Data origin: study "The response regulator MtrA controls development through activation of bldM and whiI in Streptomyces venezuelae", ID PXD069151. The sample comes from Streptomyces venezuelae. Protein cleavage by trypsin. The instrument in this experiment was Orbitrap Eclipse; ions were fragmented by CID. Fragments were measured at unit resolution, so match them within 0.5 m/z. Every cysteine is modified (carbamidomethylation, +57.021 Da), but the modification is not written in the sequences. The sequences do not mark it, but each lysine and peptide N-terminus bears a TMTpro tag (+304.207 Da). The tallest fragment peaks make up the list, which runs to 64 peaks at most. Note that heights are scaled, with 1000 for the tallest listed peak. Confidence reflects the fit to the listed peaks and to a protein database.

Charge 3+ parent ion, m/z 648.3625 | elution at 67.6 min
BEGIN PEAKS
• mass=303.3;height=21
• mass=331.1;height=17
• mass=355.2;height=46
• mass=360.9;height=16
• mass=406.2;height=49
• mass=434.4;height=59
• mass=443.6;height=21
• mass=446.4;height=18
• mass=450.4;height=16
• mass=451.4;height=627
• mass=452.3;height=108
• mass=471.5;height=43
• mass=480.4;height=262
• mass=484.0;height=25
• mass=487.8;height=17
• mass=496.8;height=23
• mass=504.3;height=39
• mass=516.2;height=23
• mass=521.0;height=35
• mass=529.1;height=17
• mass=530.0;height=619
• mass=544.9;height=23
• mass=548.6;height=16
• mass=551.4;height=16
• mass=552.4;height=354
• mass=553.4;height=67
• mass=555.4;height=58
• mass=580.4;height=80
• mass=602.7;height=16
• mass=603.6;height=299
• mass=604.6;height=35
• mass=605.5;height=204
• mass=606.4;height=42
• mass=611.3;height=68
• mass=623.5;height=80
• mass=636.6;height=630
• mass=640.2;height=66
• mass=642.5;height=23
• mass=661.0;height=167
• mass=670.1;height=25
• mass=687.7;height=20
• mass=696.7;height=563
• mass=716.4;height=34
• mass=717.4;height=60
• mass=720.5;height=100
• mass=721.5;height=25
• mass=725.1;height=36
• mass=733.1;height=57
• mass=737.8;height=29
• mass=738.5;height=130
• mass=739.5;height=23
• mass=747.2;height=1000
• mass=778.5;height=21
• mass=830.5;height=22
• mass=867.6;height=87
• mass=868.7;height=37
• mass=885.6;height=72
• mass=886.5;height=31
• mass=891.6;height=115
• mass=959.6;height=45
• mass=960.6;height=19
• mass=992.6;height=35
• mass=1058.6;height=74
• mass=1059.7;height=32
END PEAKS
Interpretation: AGATPQEVFDATK - very high
Formula: C74[13C]14H141N17[15N]4O27
Calculated mass: 1942.0657 Da
Precursor mass error: -0.0 ppm
Backbone bonds with an ion: 9 of 12
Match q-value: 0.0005
Protein match: Carbamoyl phosphate synthase large chain (carB, A0A5P2B7S5)
Organism: Streptomyces venezuelae
Observed mass: 1942.066 Da
Residues whose order the peaks leave open: A1-A3, P5-Q6
Annotated peaks: y1 451.4, y1 isotope 452.3, b7²⁺ 480.4, b3 504.3, b8²⁺ 530.0, y2 552.4, y2 isotope 553.4, b9²⁺ 603.6, b4 605.5, y3 623.5, b10²⁺ or y9-H2O²⁺ 661.0, y9²⁺ 670.1, b11²⁺ 696.7, y10²⁺ 720.5, y4 738.5, y4 isotope 739.5, b12²⁺ 747.2, b6 830.5, y5-H2O 867.6, y5-H2O isotope 868.7, y5 885.6, y5 isotope 886.5, b7 959.6, b7 isotope 960.6, b8 1058.6, b8 isotope 1059.7